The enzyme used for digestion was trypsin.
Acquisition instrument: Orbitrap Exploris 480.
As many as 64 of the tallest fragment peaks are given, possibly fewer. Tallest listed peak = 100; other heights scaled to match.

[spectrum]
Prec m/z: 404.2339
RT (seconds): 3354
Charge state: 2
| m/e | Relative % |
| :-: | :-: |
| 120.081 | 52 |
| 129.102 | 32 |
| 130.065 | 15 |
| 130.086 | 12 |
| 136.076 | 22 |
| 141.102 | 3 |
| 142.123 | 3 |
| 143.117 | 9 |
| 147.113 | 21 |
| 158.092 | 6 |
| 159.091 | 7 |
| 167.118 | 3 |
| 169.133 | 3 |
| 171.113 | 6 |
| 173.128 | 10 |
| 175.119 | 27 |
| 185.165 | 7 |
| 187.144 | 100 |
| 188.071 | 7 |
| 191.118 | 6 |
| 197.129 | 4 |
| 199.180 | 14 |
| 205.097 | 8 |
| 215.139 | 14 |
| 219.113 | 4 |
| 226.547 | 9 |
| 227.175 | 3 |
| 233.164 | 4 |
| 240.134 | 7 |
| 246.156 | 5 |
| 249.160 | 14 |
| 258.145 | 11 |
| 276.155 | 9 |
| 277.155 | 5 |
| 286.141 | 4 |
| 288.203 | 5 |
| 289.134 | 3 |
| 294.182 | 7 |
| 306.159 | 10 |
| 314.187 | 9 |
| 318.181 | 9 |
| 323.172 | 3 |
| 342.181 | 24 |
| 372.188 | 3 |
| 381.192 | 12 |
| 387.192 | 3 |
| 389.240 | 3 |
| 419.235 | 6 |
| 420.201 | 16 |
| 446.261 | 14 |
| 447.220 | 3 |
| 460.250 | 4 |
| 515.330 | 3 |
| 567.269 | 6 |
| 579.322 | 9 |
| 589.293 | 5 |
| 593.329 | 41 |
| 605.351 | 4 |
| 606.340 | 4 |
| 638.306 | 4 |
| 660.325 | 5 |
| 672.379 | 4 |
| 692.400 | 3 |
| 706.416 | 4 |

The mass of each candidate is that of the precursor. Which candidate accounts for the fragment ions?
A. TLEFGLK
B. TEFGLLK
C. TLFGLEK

Pick C, TLFGLEK.

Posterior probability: 99%
Fragment ions:
imm. F 120.081
y1-H2O 129.102
y1-NH3 130.086
int(GL-CO) 143.117
y1 147.113
int(GL) 171.113
a2 187.144
b2-H2O 197.129
int(FG) 205.097
b2 215.139
y2-H2O 258.145
y2 276.155
int(LFG) 318.181
y3 389.240
y4 446.261
y5 593.329
y6 706.416